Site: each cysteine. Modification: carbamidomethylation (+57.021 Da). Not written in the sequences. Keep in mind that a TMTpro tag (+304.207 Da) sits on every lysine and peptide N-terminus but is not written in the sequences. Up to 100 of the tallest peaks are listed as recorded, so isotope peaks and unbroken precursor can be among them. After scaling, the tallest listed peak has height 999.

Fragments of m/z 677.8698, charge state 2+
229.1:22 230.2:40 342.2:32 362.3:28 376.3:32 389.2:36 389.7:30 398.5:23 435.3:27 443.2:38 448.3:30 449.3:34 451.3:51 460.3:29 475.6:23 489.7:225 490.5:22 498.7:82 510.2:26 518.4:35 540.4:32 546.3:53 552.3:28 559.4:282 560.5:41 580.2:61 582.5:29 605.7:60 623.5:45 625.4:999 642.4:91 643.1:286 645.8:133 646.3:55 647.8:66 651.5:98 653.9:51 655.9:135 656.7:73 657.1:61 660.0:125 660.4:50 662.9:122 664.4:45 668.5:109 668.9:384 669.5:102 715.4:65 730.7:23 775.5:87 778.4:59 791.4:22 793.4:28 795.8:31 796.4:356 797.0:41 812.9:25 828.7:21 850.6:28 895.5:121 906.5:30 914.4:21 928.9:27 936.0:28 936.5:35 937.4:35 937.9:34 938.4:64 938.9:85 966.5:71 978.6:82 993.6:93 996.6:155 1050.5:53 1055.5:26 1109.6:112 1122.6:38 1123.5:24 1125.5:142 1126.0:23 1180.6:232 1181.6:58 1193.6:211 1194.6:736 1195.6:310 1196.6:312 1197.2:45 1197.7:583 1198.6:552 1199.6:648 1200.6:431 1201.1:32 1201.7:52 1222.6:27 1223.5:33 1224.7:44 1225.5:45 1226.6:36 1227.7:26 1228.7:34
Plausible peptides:
  GSMSEVTLAR (confidence 99%)
Modified residues: only the fixed ones
Chemical formula: C50[13C]7H100N14[15N]2O19S
Calculated monoisotopic mass: 1353.7247 Da
Precursor mass error: +0.3 ppm
Share of listed intensity explained: 21%
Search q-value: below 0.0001
Protein: CRP-like cAMP-activated global transcriptional regulator (KY5_4339c, A0A291QCY0)
Stretches of unproven order: S4-E5
What each peak is: 668.9 parent-H2O²⁺, 796.4 b5, 559.4 y5, 1180.6 b9, 996.6 b7, 895.5 b6, 1109.6 b8, 993.6 y9, 775.5 y7, 978.6 b7-H2O, 580.2 b3, 778.4 b5-H2O, 1181.6 b9 13C, 560.5 y5 13C, 449.3 b2, 342.2 y3-NH3, 906.5 y8, 460.3 y4, 552.3 a3, 362.3 b1

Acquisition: The sample material stems from Streptomyces formicae. The sample: material: whole-cell biomass; medium: SFM agar; time: 5 days growth. Proteolysis: trypsin. Fragment spectra were generated by CID and measured on Orbitrap Eclipse. Low-resolution MS/MS; allow 0.5 m/z on fragment masses.